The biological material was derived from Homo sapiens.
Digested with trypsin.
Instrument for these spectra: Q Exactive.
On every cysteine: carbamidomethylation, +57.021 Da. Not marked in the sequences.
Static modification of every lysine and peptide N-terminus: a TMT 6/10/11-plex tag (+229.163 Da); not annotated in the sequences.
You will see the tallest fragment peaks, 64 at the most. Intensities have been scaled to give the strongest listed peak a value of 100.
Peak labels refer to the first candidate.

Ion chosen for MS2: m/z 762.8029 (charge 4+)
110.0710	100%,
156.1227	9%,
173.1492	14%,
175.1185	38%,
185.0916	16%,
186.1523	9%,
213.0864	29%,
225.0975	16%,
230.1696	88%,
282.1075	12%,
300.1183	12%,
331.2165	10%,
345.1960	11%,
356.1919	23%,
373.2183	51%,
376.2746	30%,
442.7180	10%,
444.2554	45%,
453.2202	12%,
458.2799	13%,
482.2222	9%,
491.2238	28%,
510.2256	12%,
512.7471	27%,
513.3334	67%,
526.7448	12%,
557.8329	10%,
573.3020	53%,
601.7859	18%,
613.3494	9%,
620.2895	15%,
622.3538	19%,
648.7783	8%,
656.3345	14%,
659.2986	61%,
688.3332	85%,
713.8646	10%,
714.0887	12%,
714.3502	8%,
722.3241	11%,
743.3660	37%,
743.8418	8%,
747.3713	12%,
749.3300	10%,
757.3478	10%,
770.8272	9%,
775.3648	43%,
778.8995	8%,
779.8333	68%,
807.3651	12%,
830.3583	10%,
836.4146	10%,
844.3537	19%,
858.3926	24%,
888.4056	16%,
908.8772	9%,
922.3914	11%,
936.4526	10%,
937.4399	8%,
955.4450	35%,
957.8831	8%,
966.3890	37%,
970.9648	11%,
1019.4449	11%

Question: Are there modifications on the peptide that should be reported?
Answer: Yes. To report: phosphorylation on S11 and oxidation on M19.

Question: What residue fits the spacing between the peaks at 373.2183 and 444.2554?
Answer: The two peaks differ by 71.0371; this matches alanine (A), residue mass 71.0371.

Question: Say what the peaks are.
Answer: 175.1185 [y1], 373.2183 [y3], 444.2554 [y4], 573.3020 [y5], 807.3651 [y7], 922.3914 [y8], 1019.4449 [y9], 510.2256 [y9++], 331.2165 [b1], 620.2895 [b3], 749.3300 [b4], 453.2202 [b5++], 601.7859 [b8++], 659.2986 [b9++], 356.1919 [y3-NH3], 656.3345 [y6-CH4SO], 743.3660 [y7-CH4SO], 858.3926 [y8-CH4SO], 955.4450 [y9-CH4SO], 888.4056 [b5-NH3], 722.3241 [b11-H3PO4++], 779.8333 [b12-H3PO4++], 844.3537 [b13-H3PO4++], 908.8772 [b14-H3PO4++], 966.3890 [b15-H3PO4++], 282.1075 [internal PDS-H2O], 300.1183 [internal PDS], 230.1696 [intact tag]

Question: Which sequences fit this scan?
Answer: {"TCEERPAEDGS[Phospho]DEEDPDSM[Oxidation]EAPTR": "99%"}

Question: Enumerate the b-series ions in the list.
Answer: b1, b3, b4, b5, b8 and b9.

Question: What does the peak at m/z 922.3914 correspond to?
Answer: The signal at m/z 922.3914 corresponds to y8, namely the last 8 residues (DSMEAPTR), charge 1+.

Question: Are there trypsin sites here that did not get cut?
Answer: Missed sites: 0.

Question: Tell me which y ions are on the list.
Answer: y1, y3, y4, y5, y7, y8 and y9.